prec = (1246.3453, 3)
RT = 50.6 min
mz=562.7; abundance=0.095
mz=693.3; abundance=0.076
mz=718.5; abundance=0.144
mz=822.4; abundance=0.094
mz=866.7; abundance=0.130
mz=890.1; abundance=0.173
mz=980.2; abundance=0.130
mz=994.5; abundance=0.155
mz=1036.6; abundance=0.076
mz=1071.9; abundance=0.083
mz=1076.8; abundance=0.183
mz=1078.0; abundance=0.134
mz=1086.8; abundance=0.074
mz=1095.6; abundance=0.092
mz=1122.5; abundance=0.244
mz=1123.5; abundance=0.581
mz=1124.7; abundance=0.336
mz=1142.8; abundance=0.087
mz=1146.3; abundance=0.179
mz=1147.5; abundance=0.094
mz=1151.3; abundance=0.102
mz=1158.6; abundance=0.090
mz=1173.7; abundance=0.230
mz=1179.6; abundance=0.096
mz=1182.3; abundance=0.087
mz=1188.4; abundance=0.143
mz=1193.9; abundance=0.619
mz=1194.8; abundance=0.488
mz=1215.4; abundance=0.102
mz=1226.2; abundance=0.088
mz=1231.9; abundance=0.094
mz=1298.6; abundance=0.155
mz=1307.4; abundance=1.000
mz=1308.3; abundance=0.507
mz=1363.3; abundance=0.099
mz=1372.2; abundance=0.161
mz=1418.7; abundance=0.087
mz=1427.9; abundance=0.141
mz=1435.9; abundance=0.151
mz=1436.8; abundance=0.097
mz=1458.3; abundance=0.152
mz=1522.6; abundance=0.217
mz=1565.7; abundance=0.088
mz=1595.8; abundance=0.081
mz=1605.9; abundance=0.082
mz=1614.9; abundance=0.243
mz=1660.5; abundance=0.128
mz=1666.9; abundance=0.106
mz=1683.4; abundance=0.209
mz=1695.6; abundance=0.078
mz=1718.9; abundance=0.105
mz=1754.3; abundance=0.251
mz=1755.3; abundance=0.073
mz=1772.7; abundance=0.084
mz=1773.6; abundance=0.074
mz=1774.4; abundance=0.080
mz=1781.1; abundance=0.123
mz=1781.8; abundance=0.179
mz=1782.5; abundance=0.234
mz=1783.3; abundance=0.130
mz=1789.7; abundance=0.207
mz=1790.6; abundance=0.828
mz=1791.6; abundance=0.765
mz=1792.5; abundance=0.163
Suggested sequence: (+229.16)-AAHK(+229.16)QEPGLGFSFELTEQQ(+0.98)K(+229.16)EFQATAR, probability 0.65; or (+229.16)-AAHK(+229.16)Q(+0.98)EPGLGFSFELTEQQK(+229.16)EFQATAR, probability 0.15; or (+229.16)-AAHK(+229.16)QEPGLGFSFELTEQ(+0.98)QK(+229.16)EFQATAR, probability 0.10; or (+229.16)-AAHK(+229.16)QEPGLGFSFELTEQQK(+229.16)EFQATAR isolated at M+1, probability 0.05
Protein: Medium-chain specific acyl-CoA dehydrogenase, mitochondrial (Acadm, P45952)
Species: Mus musculus
Neutral mass: 3736.014 Da
Fragment assignments for the leading candidate:
- y6, 693.3
- y7, 822.4
- b5, 994.5
- y16++, 1071.9
- b16++, 1086.8
- b6, 1123.5
- b6 isotope, 1124.7
- b17++, 1151.3
- y8, 1179.6
- b26+++, 1188.4
- b18++, 1215.4
- y21++, 1307.4
- y22-H2O++, 1363.3
- y22++, 1372.2
- y10-H2O, 1418.7
- b20++, 1458.3
- y11, 1565.7
- y24-H2O++, 1605.9
- y24++, 1614.9
- b23++, 1660.5
- y12, 1666.9
- y25++, 1683.4
- b24++, 1695.6
- y26++, 1718.9
- b26++, 1781.8

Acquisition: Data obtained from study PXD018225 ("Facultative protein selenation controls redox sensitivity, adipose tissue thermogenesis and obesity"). Source organism: Mus musculus. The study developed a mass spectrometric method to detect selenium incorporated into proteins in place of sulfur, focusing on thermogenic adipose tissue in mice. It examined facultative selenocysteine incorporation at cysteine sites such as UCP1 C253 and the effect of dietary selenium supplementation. enzyme=trypsin. Instrument: LTQ Orbitrap Velos, CID. Fragment masses are of low resolution, good to about 0.5 m/z.